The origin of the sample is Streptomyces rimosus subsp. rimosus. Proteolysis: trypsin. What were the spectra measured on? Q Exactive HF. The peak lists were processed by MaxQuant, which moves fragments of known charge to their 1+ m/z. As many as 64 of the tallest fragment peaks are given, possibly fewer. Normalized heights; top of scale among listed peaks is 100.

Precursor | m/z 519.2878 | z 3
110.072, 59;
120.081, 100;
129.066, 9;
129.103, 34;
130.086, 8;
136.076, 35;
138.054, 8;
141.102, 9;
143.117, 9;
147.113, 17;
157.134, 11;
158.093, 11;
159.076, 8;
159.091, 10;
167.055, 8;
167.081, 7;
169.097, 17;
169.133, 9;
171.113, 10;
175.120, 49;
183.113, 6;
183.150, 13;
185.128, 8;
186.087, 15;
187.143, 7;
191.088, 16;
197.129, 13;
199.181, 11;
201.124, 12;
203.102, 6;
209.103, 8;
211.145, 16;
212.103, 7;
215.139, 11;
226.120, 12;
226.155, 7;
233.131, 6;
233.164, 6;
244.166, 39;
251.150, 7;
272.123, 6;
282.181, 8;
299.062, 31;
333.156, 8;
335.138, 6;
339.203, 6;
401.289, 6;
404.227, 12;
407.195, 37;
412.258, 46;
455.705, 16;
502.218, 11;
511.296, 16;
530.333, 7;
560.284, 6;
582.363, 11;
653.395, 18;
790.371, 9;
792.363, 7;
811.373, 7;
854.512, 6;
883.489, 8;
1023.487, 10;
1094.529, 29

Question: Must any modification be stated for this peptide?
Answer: No reportable modification.

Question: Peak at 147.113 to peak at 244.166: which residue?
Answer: A difference of 97.053 is observed; it matches proline (P), residue mass 97.053.

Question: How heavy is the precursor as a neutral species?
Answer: It comes to 1554.842 Da, via (m/z − 1.00728) × 3.

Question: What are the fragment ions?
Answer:
m/z 147.113: y1
m/z 244.166: y2
m/z 412.258: y4
m/z 582.363: y6
m/z 653.395: y7
m/z 883.489: y9
m/z 129.066: b2
m/z 333.156: b4
m/z 560.284: b6
m/z 129.103: y1-H2O
m/z 130.086: y1-NH3
m/z 226.155: y2-H2O
m/z 282.181: int. LPA
m/z 339.203: int. AGLP
m/z 120.081: immonium F

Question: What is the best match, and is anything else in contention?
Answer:
  GAFGQVLTEAGLPAPK - very strong

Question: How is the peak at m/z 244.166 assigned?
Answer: The peak at m/z 244.166 comes from y2, that is, the last 2 residues (PK), charge 1+.

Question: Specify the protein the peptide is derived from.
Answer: Carbamoyl phosphate synthase large chain (carB, A0ABY3ZFN0), residues 679 to 694.

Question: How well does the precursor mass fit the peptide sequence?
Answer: The m/z calculates to 519.2875, so the error is +0.6 ppm.